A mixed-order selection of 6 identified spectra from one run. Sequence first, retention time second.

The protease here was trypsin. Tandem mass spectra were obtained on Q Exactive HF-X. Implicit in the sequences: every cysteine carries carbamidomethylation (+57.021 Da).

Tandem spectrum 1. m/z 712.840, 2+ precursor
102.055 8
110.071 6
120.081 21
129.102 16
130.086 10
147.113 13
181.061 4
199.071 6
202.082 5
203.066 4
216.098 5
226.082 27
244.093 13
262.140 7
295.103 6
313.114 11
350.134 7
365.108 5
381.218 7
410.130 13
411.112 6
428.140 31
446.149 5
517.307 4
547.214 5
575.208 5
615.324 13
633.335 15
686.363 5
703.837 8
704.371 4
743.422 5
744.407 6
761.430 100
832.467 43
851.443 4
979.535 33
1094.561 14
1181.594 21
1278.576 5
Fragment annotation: 147.113 = y1 | 262.140 = y2 | 517.307 = y4 | 761.430 = y6 | 381.218 = y6²⁺ | 832.467 = y7 | 979.535 = y8 | 1094.561 = y9 | 1181.594 = y10 | 244.093 = b2 | 446.149 = b4 | 1278.576 = b11 | 129.102 = y1-H2O | 130.086 = y1-NH3 | 743.422 = y6-H2O | 744.407 = y6-NH3 | 226.082 = b2-H2O | 313.114 = b3-H2O | 428.140 = b4-H2O | 575.208 = b5-H2O | 102.055 = a1 | 216.098 = a2 | 703.837 = precursor-H2O²⁺ | 202.082 = int(NS) | 203.066 = int(SD) | 350.134 = int(SDF) | 615.324 = int(PFRVD) | 120.081 = immonium F
Peptide call: ENSDFAPFRVDK
Confidence: 0.90
Competing matches: none in contention
RT: 31.3 min

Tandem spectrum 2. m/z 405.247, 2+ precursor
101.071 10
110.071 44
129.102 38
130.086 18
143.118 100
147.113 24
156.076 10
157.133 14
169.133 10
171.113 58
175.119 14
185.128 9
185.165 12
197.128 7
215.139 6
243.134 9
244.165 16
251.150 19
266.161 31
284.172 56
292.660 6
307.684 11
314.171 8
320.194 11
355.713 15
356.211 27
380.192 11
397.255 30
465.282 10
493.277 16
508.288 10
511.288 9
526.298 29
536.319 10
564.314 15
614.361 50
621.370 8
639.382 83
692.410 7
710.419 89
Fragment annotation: 147.113 = y1 | 284.172 = y2 | 397.255 = y3 | 526.298 = y4 | 639.382 = y5 | 320.194 = y5²⁺ | 710.419 = y6 | 355.713 = y6²⁺ | 171.113 = b2 | 129.102 = y1-H2O | 130.086 = y1-NH3 | 266.161 = y2-H2O | 508.288 = y4-H2O | 621.370 = y5-H2O | 692.410 = y6-H2O | 143.118 = a2 | 157.133 = int(AL-CO) | 185.128 = int(AL) | 215.139 = int(LE-CO) | 243.134 = int(LE) | 251.150 = int(LH) | 314.171 = int(ALE) | 380.192 = int(ELH) | 493.277 = int(LELH) | 110.071 = immonium H
Peptide call: VALELHK
Confidence: 0.99
Competing matches: none in contention
RT: 19.8 min

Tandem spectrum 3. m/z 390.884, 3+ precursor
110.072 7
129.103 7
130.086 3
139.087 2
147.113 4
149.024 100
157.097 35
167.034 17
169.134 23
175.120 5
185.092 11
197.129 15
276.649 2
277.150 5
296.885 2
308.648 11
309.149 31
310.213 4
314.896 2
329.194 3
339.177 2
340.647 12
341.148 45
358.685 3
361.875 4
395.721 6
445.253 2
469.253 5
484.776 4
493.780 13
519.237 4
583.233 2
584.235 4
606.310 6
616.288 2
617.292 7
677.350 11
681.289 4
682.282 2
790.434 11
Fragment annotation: 147.113 = y1 | 469.253 = y4 | 606.310 = y5 | 677.350 = y6 | 339.177 = y6²⁺ | 790.434 = y7 | 395.721 = y7²⁺ | 445.253 = y8²⁺ | 493.780 = y9²⁺ | 361.875 = y10³⁺ | 185.092 = b2 | 129.103 = y1-H2O | 130.086 = y1-NH3 | 157.097 = a2 | 310.213 = int(PVI) | 110.072 = immonium H
Peptide call: SPPVIAHGQHK
Confidence: 0.99
Competing matches: none in contention
RT: 13.1 min

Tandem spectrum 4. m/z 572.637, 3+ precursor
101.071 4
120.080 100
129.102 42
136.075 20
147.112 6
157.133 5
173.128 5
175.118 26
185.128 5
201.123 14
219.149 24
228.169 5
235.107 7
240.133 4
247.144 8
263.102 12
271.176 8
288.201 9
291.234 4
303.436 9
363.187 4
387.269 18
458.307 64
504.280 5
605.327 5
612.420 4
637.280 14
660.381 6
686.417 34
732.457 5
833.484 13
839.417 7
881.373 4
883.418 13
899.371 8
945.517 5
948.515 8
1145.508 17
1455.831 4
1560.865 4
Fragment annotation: 175.118 = y1 | 288.201 = y2 | 387.269 = y3 | 458.307 = y4 | 686.417 = y6 | 833.484 = y7 | 948.515 = y8 | 247.144 = b2 | 504.280 = b4 | 605.327 = b5 | 883.418 = b7 | 1145.508 = b9 | 271.176 = y2-NH3 | 219.149 = a2 | 157.133 = int(IA-CO) | 185.128 = int(IA) | 228.169 = int(VK) | 235.107 = int(DF-CO) | 263.102 = int(DF) | 120.080 = immonium F | 136.075 = immonium Y
Peptide call: FVKETYDFDIAVLR
Confidence: 0.99
Competing matches: none in contention
RT: 51.7 min

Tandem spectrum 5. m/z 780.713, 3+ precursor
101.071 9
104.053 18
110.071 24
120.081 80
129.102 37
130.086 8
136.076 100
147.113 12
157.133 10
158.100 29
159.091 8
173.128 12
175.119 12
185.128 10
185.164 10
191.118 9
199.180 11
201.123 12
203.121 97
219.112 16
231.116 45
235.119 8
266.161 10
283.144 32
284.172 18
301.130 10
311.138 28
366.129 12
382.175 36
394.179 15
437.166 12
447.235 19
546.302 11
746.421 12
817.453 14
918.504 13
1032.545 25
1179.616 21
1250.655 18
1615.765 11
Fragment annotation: 147.113 = y1 | 284.172 = y2 | 447.235 = y3 | 546.302 = y4 | 746.421 = y6 | 817.453 = y7 | 918.504 = y8 | 1032.545 = y9 | 1179.616 = y10 | 1250.655 = y11 | 1615.765 = y14 | 231.116 = b2 | 394.179 = b3 | 129.102 = y1-H2O | 130.086 = y1-NH3 | 266.161 = y2-H2O | 203.121 = a2 | 157.133 = int(AI-CO) | 173.128 = int(IS-CO) | 185.128 = int(AI) | 191.118 = int(FA-CO) | 201.123 = int(IS) | 219.112 = int(FA) | 283.144 = int(YF-CO) | 301.130 = int(YH) | 311.138 = int(YF) | 366.129 = int(SDY) | 382.175 = int(YFA) | 437.166 = int(SDYA) | 104.053 = immonium M | 110.071 = immonium H | 120.081 = immonium F | 136.076 = immonium Y
Peptide call: MVYFAISDYAFNTASLVYHK
Confidence: 0.99
Competing matches: none in contention
RT: 65.1 min

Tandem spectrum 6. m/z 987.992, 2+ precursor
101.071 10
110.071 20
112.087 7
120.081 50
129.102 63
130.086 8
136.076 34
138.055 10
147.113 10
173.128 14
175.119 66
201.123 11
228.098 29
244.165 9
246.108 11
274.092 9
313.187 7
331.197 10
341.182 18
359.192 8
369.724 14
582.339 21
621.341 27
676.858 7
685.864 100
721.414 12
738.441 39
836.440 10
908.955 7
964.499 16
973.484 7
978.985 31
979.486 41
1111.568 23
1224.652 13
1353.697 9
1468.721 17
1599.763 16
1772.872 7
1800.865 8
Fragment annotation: 175.119 = y1 | 582.339 = y4 | 738.441 = y5 | 621.341 = y9²⁺ | 685.864 = y10²⁺ | 908.955 = y14²⁺ | 246.108 = b3 | 359.192 = b4 | 1800.865 = b15 | 721.414 = y5-NH3 | 836.440 = y6-NH3 | 964.499 = y7-NH3 | 1111.568 = y8-NH3 | 1224.652 = y9-NH3 | 1353.697 = y10-NH3 | 676.858 = y10-H2O²⁺ | 1468.721 = y11-NH3 | 1599.763 = y12-NH3 | 228.098 = b3-H2O | 341.182 = b4-H2O | 331.197 = a4 | 1772.872 = a15 | 978.985 = precursor-H2O²⁺ | 173.128 = int(SI-CO) | 201.123 = int(SI) | 101.071 = immonium Q | 112.087 = immonium R-NH3 | 120.081 = immonium F | 979.486 = precursor-H2O²⁺ iso1
Peptide call: ASSIMDELFQDRFFLR
Confidence: 0.99
Competing matches: none in contention
RT: 66.1 min